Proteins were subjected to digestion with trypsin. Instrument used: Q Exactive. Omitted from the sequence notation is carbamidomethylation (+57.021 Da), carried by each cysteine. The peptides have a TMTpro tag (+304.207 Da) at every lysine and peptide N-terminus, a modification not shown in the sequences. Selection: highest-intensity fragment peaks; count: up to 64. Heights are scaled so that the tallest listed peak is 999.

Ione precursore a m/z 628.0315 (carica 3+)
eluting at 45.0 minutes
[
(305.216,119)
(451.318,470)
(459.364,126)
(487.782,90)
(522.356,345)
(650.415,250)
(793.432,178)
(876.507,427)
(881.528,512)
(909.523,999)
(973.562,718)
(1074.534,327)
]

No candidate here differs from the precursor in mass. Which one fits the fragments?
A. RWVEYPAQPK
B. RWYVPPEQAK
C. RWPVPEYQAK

(B)

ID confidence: confident
Peak annotations: 305.216 whole tag, 451.318 y1, 522.356 y2, 650.415 y3, 793.432 b3-NH3, 876.507 y5, 881.528 a4, 909.523 b4, 973.562 y6